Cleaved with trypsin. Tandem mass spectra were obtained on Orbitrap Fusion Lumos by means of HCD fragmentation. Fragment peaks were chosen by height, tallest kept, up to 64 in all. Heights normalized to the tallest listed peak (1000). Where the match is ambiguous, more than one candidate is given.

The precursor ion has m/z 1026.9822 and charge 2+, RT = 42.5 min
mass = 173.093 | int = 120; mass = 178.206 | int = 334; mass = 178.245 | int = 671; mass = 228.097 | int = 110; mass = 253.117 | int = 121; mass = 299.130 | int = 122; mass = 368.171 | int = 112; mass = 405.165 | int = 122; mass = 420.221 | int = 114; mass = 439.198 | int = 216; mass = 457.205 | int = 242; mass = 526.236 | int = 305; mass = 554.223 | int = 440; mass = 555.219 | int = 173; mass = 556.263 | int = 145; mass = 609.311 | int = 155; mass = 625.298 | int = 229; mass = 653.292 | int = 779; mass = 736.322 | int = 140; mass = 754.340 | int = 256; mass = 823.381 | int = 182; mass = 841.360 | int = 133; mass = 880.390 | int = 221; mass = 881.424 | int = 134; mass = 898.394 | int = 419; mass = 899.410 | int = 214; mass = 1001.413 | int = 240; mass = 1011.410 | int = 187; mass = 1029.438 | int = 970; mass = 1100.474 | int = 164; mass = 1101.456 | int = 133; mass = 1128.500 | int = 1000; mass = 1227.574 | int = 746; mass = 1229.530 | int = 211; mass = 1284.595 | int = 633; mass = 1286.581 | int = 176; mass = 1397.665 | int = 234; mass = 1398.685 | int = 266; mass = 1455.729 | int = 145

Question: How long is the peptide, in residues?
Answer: Residue count: 21.

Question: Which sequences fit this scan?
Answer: SVDDHVTSGMVVGLGTGSTAY
Chance of being right: 99%

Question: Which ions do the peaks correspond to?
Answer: y2 +AY 253.117, b5 554.223, b6 +V 653.292, b7 +T 754.340, b9 +SG 898.394, b10 +M 1029.438, b11 +V 1128.500, b12 +V 1227.574, b13 +G 1284.595, b9-H2O 880.390, a6 625.298, TA internal 173.093

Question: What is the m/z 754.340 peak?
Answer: m/z 754.340 = b7; the first 7 residues (SVDDHVT), charge 1+.